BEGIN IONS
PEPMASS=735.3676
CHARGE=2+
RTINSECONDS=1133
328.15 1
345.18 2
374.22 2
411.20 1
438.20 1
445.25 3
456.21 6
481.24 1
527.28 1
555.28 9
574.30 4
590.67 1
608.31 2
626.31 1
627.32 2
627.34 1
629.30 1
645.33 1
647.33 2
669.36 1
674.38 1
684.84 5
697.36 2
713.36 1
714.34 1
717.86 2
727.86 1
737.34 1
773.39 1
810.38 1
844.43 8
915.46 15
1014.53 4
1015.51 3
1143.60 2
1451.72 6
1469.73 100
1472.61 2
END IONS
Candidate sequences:
  TPEQVAAQAEAAQR, probability 0.99
Chemical formula: C60H100N20O23
Mass error: -4.3 ppm
Explained intensity: 83%
Backbone bonds with an ion: 10 of 13
Source protein: TonB-dependent receptor protein (CCNA_00224, A0A0H3C698)
Location: 26-39
Measured neutral mass: 1468.721 Da
Stretches of unproven order: P2-E3, A12-R14
Interpreted peaks: [(374.22, "y3"), (445.25, "y4"), (574.30, "y5"), (645.33, "y6"), (773.39, "y7"), (844.43, "y8"), (915.46, "y9"), (1014.53, "y10"), (684.84, "y13(2+)"), (328.15, "b3"), (456.21, "b4"), (555.28, "b5"), (626.31, "b6"), (627.32, "y6-H2O"), (438.20, "b4-H2O"), (608.31, "b6-H2O"), (527.28, "a5"), (1469.73, "prec")]

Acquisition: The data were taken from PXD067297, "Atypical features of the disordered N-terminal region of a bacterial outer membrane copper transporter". Species sampled: Caulobacter vibrioides NA1000. Sample conditions: strain: NA1000; medium: PYE. Proteolytic enzyme: trypsin. Instrument = timsTOF Pro.